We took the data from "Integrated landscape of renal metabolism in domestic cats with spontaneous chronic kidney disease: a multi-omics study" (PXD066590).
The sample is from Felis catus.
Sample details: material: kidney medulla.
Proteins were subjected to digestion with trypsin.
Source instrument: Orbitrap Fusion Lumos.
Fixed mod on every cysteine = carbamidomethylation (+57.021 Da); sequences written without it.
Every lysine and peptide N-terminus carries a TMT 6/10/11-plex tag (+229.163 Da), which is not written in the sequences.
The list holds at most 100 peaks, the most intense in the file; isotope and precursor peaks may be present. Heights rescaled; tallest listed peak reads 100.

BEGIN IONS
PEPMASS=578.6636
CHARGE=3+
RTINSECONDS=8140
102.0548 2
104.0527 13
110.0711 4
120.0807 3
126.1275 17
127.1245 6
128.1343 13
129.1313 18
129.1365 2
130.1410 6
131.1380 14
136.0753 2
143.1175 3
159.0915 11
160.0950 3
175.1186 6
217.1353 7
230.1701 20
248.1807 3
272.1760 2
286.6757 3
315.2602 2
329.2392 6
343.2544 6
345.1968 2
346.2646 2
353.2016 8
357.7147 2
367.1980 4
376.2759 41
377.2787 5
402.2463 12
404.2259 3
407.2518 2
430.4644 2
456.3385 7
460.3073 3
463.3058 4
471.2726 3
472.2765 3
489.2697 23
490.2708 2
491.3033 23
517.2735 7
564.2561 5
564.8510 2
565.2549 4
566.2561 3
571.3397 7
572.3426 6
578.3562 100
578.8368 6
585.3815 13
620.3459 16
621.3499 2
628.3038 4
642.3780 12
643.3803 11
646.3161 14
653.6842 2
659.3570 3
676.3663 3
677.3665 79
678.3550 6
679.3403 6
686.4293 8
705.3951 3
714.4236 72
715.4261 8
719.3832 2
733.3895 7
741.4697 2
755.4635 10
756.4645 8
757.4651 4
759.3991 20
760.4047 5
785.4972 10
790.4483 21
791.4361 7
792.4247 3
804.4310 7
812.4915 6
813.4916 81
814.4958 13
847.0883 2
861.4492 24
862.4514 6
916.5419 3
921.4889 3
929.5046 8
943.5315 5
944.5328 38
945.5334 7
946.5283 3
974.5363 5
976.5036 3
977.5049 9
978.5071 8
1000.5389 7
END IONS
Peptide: LIEEVMIGEDK [secure]
PTMs: only the fixed ones
Chemical formula: C71[13C]8H134N14[15N]2O24S
Precursor error: +0.2 ppm
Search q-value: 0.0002
From protein: T-complex protein 1 subunit beta (CCT2, A0ABI7WXP9)
Residues: 348-358
Ions assigned:
102.05: imm E
104.05: imm M
126.13: reporter ion
127.12: reporter ion
128.13: reporter ion
129.13: reporter ion
129.14: reporter ion
130.14: reporter ion
131.14: reporter ion
230.17: cleaved tag
315.26: a1
343.25: b1
376.28: y1
377.28: y1 iso1
456.34: b2
491.30: y2
585.38: b3
620.35: y3
621.35: y3 iso1
659.36: y4-H2O
677.37: y4
686.43: a4
714.42: b4
715.43: b4 iso1
785.50: a5
790.45: y5
813.49: b5
814.50: b5 iso1
916.54: a6
921.49: y6
944.53: b6
945.53: b6 iso1
946.53: b6 iso2
Probably mixed in: VNQAIWLLCTGAR, 3+, precursor 577.66. Ions: y1 175.12, y4 404.23, y5 564.26, b3 571.34, b4 642.38, b5 755.46, y8 976.50